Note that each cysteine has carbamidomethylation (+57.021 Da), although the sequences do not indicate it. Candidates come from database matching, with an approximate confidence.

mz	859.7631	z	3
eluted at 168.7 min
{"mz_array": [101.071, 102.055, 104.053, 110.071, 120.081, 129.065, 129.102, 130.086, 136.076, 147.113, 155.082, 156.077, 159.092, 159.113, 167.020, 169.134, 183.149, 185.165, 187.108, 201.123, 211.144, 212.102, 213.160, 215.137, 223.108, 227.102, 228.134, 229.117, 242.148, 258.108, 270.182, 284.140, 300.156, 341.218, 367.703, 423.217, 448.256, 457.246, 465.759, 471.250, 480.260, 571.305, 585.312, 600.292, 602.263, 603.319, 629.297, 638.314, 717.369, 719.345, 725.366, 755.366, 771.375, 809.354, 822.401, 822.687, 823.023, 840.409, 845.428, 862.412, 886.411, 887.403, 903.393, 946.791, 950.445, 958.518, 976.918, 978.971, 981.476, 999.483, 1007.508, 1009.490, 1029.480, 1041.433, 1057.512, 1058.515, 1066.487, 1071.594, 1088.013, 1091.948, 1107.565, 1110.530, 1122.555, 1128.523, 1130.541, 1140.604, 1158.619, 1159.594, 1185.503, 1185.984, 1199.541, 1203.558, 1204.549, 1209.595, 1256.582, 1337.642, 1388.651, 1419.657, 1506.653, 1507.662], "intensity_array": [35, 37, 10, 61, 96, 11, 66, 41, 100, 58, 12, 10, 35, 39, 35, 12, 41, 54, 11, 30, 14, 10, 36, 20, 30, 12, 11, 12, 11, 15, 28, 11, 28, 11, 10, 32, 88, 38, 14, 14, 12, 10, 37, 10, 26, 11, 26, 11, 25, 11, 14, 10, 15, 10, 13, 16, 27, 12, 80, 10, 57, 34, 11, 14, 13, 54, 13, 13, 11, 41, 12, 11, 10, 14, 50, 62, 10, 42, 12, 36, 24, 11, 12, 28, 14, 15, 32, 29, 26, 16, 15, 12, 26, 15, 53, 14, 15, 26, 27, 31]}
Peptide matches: {"LDRFANQILSYGAELDADHPGFK": "99%"}
Mods: none
Formula: C116H173N31O36
Monoisotopic mass: 2576.2660 Da
Explained intensity: 52%
From protein: Phenylalanine-4-hydroxylase (PAH, P00439)
Stretches of unproven order: L1-D2, R3-A5, A17-D18, P20-F22
Assigned peaks:
136.076,Imm-Y
120.081,Imm-F
448.256,y4
845.428,b7
129.102,y1-H2O
110.071,Imm-H
147.113,y1
886.411,y8
958.518,b8
1256.582,y12
1071.594,b9
130.086,y1-NH3
999.483,y9
102.055,Imm-E
585.312,y5
101.071,Imm-Q
1158.619,b10
423.217,b7 2+
201.123,a2
300.156,int(LDA)
1128.523,y10
1419.657,y13
717.369,b6
1140.604,b10-H2O
771.375,y7
258.108,int(GAE)
471.250,b8-NH3 2+
725.366,b13 2+
978.971,y18-H2O 2+
229.117,b2
155.082,int(PG)
1088.013,y20-H2O 2+
129.065,int(GA)
981.476,y9-H2O
242.148,int(QI)
1110.530,y10-H2O
603.319,b5
600.292,y11 2+
571.305,b10-NH3 2+

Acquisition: The sample originates from Homo sapiens. Recorded for this sample: method: Q Exactive, LC-MS/MS. Fragmentation by HCD.